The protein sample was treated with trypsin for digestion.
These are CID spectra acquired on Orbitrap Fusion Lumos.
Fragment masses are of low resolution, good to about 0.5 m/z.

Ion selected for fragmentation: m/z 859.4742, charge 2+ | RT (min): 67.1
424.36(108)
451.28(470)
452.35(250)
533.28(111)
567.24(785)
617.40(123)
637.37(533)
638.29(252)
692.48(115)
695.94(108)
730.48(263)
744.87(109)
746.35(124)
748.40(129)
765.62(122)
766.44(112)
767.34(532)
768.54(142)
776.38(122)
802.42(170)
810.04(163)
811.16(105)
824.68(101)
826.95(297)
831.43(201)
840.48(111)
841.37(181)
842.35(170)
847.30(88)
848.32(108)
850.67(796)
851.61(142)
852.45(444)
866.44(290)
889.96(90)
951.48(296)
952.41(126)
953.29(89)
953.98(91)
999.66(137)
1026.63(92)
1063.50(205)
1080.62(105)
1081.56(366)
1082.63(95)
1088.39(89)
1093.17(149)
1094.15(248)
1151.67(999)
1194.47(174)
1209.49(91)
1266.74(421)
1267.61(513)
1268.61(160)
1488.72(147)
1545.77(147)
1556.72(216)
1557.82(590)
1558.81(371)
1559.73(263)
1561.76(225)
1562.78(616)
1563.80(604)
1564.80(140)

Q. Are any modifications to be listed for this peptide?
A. Modified: yes (a TMTpro tag on the N-terminus and a TMTpro tag on K9).

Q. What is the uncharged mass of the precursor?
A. 1716.934 Da. Working: subtract the proton mass 1.00728 from the m/z, then multiply by 2.

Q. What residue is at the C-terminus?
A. Lysine, K.

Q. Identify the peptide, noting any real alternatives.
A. {"[TMTpro]-FDAEVSQWK[TMTpro]": "99%"}

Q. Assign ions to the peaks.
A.
y7 1151.67
prec-H2O^2+ 850.67
b2 567.24
y2 637.37
b4 767.34
b8 1267.61
y1 451.28
y4 852.45
y8 1266.74
b7 1081.56
y5 951.48
b5 866.44
b3 638.29
b7-H2O or y6-NH3 1063.50
b8 isotope 1268.61
y3-NH3 748.40
y5 isotope 952.41
a1 424.36
y6 1080.62
b7 isotope 1082.63

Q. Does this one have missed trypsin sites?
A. Missed cleavages: none.